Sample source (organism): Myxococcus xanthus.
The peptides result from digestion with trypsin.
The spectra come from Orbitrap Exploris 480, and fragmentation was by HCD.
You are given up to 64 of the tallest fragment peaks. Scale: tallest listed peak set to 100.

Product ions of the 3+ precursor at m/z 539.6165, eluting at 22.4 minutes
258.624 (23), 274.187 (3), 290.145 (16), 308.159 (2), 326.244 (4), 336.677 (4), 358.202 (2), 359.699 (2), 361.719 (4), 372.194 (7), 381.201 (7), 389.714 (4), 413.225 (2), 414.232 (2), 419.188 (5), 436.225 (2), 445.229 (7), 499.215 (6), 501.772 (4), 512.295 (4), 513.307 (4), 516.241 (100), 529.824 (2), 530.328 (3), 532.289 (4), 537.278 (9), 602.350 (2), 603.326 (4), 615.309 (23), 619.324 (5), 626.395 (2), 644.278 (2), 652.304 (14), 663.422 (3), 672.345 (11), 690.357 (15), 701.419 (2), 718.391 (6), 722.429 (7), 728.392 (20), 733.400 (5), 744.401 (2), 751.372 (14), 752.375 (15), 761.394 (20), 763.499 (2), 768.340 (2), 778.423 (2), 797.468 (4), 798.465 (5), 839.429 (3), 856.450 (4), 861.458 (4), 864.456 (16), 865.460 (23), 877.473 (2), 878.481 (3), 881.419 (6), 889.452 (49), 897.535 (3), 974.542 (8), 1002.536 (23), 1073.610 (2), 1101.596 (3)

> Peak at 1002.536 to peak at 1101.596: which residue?
The peaks are 99.060 apart, matching valine (V) with residue mass 99.068.

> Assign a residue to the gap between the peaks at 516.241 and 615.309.
A residue mass of 99.068, that of valine (V), matches the observed gap of 99.068.

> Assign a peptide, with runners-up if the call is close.
FRIDASAQLVPEDR
Probability: 0.99

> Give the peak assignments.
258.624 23 y4++
274.187 3 unassigned
290.145 16 y2+
308.159 2 y5++
326.244 4 unassigned
336.677 4 b6-H2O++
358.202 2 unassigned
359.699 2 unassigned
361.719 4 unassigned
372.194 7 b7-H2O++
381.201 7 b7++
389.714 4 unassigned
413.225 2 unassigned
414.232 2 unassigned
419.188 5 y3+
436.225 2 b8-H2O++
445.229 7 b8++
499.215 6 y4-NH3+
501.772 4 b9++
512.295 4 unassigned
513.307 4 unassigned
516.241 100 y4+
529.824 2 unassigned
530.328 3 unassigned
532.289 4 b4+
537.278 9 unassigned
602.350 2 unassigned
603.326 4 b5+
615.309 23 y5+
619.324 5 unassigned
626.395 2 unassigned
644.278 2 unassigned
652.304 14 unassigned
663.422 3 unassigned
672.345 11 b6-H2O+
690.357 15 b6+
701.419 2 unassigned
718.391 6 unassigned
722.429 7 unassigned
728.392 20 y6+
733.400 5 a7+
744.401 2 unassigned
751.372 14 unassigned
752.375 15 unassigned
761.394 20 b7+
763.499 2 unassigned
768.340 2 unassigned
778.423 2 unassigned
797.468 4 unassigned
798.465 5 unassigned
839.429 3 y7-NH3+
856.450 4 y7+
861.458 4 a8+
864.456 16 unassigned
865.460 23 unassigned
877.473 2 unassigned
878.481 3 unassigned
881.419 6 unassigned
889.452 49 b8+
897.535 3 unassigned
974.542 8 a9+
1002.536 23 b9+
1073.610 2 a10+
1101.596 3 b10+
Apparently also in the isolation window: VIIVDGASFR, charge 2, m/z 538.81; its peaks: b3+ 326.24, y5+ 537.28, y6+ 652.30, y7+ 751.37, y8+ 864.46